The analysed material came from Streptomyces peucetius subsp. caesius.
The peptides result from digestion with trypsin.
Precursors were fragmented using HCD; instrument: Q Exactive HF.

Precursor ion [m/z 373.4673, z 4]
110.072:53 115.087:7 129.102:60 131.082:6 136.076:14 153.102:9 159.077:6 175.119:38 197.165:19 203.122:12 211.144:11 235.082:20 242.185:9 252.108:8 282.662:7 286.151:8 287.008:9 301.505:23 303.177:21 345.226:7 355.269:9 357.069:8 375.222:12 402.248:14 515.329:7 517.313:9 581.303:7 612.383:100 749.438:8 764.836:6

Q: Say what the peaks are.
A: 110.072 is H immonium, 175.119 is y1, 211.144 is int. PL, 242.185 is b2, 252.108 is int. NH, 286.151 is y2-NH3, 303.177 is y2, 355.269 is b3, 375.222 is y6^2+, 402.248 is y3, 515.329 is y4, 612.383 is y5, 749.438 is y6

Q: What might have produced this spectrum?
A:
1) KILSDANHPLVQR	0.99

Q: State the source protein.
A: Succinate--CoA ligase [ADP-forming] subunit beta (sucC, A0ABY6IA98), residues 362 to 374.

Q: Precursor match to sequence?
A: The calculated m/z is 373.4664, so the error is +2.4 ppm.

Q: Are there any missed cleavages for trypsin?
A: Yes: after K1 (1 in all).